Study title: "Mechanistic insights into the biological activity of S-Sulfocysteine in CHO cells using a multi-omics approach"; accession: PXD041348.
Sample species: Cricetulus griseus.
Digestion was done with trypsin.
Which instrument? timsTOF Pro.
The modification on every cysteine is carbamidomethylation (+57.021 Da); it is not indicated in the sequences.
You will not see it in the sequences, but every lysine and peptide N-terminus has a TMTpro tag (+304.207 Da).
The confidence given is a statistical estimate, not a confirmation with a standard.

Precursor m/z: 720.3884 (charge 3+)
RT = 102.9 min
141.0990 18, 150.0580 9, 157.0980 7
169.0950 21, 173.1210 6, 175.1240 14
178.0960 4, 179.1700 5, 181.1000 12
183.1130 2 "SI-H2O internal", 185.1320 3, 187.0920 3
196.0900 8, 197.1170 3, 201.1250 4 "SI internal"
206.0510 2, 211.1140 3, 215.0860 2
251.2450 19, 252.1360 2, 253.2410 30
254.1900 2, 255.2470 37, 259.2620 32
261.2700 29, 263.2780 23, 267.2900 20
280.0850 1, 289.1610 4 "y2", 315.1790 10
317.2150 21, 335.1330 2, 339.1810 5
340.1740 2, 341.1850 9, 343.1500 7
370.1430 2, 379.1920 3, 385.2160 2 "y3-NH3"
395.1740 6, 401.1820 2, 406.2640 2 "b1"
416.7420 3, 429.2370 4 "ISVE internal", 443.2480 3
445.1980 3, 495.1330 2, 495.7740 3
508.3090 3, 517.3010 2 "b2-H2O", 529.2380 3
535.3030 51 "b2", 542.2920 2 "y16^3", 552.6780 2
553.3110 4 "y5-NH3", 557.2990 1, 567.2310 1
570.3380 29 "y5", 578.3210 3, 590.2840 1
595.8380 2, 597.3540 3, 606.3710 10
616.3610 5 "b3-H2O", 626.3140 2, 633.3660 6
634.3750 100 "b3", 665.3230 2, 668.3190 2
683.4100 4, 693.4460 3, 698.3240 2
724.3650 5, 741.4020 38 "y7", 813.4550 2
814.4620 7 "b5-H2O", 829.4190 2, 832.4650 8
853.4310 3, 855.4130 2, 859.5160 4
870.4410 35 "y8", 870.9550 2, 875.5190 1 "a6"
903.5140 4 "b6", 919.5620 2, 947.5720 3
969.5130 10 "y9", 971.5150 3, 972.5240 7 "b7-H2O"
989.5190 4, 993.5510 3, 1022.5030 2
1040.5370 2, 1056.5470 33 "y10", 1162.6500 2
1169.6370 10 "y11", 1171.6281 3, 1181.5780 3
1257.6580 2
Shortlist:
#1 TEVPTASISVEGNPALNR - high
PTMs: only the fixed ones
Formula: C86[13C]7H156N24[15N]2O32
Share of listed intensity explained: 41%
Organism: Cricetulus griseus
Observed mass: 2158.143 Da
Order not fixed by the main ion series: P4-A6, G12-N13, P14-L16, N17-R18